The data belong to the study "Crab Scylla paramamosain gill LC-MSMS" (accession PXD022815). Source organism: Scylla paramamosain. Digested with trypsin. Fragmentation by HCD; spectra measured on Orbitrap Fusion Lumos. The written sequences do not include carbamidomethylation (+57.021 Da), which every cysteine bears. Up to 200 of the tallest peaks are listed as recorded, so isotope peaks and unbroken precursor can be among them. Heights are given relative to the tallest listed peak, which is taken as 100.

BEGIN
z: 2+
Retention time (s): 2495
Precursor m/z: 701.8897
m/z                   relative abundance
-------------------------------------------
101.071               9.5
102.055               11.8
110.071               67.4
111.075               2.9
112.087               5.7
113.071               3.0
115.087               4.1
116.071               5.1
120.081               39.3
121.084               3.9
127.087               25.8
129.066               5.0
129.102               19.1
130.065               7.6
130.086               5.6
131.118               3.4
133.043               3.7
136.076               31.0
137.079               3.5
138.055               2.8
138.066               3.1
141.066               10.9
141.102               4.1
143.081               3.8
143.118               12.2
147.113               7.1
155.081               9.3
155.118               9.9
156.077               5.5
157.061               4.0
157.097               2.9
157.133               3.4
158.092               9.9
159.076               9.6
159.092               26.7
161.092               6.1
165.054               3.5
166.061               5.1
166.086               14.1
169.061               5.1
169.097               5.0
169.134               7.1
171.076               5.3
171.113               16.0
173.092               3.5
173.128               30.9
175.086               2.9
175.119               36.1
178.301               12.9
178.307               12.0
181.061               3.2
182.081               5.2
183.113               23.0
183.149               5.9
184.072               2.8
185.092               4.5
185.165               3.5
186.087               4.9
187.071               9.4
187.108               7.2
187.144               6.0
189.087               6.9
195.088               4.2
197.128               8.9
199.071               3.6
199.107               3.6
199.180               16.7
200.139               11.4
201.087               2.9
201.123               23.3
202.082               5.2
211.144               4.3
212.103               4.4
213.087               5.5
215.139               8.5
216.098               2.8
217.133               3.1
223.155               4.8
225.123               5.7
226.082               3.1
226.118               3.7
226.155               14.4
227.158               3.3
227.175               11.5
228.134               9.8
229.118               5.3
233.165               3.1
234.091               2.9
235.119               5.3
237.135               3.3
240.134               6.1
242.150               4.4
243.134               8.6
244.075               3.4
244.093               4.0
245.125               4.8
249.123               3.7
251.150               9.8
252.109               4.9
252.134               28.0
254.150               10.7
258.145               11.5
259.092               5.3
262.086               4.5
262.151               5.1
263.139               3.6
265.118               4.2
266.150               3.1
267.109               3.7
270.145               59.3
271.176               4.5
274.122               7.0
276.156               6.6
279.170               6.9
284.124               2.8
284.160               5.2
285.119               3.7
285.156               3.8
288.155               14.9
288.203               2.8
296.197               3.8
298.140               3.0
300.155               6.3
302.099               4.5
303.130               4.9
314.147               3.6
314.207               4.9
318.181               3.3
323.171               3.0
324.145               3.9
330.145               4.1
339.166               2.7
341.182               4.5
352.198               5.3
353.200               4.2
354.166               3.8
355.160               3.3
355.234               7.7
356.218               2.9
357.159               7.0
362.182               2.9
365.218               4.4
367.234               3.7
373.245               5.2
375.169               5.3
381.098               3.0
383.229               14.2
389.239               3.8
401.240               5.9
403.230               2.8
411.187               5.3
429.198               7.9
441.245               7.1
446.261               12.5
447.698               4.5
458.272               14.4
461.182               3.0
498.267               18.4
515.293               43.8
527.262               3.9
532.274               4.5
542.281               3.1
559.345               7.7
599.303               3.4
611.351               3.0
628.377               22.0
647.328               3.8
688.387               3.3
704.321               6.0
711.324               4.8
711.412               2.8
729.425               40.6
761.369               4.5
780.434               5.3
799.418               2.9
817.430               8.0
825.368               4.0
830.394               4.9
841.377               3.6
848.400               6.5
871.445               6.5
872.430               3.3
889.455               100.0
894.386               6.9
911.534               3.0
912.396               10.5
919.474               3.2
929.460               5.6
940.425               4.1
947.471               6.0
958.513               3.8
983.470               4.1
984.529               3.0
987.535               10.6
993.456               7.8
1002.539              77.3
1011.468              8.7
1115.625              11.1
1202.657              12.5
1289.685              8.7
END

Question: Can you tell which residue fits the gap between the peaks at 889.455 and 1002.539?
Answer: The residue mass of leucine or isoleucine (L/I) is 113.084, which matches the gap of 113.084.

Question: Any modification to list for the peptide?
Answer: No modifications to list.

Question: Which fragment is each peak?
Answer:
| m/z | ion |
|---|---|
| 889.455 | y8 |
| 1002.539 | y9 |
| 270.145 | b3-H2O |
| 515.293 | y5 |
| 729.425 | y7 |
| 175.119 | y1 |
| 173.128 | a2 |
| 127.087 | int. GP-CO |
| 201.123 | b2 |
| 183.113 | b2-H2O |
| 628.377 | y6 |
| 498.267 | y5-NH3 |
| 199.180 | int. II-CO |
| 171.113 | int. IG |
| 288.155 | b3 |
| 458.272 | y4 |
| 383.229 | b4-H2O |
| 1202.657 | y11 |
| 143.118 | int. IG-CO |
| 227.175 | int. II |
| 1115.625 | y10 |
| 254.150 | int. GPV |
| 158.092 | y1-NH3 |
| 155.081 | int. GP |
| 197.128 | int. PV |
| 1289.685 | y12 |
| 215.139 | int. TI |
| 187.108 | int. VS |
| 169.134 | int. PV-CO |
| 441.245 | y4-NH3 |
| 357.159 | int. ICT-H2O |
| 274.122 | int. IC |
| 871.445 | y8-H2O |
| 187.144 | int. TI-CO |
| 401.240 | b4 |
| 112.087 | Imm-R-NH3 |
| 375.169 | int. ICT |
| 373.245 | a4 |
| 284.160 | int. PVS |
| 262.151 | y2 |
| 169.097 | int. VS-H2O |
| 314.207 | int. SII |
| 245.125 | y2-NH3 |
| 262.086 | int. CT |
| 341.182 | int. GPVS |
| 365.218 | y7++ |
| 296.197 | int. SII-H2O |
| 133.043 | Imm-C(cam) |
| 367.234 | int. IGPV |
| 244.075 | int. CT-H2O |
| 872.430 | y8-NH3 |
| 266.150 | int. PVS-H2O |
| 611.351 | y6-NH3 |
| 984.529 | y9-H2O |
| 234.091 | int. CT-CO |
| 711.412 | y7-H2O |

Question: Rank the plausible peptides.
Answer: LSSIICTIGPVSR (0.99)

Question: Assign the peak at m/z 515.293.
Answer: The peak at m/z 515.293 comes from y5, that is, the last 5 residues (GPVSR), charge 1+.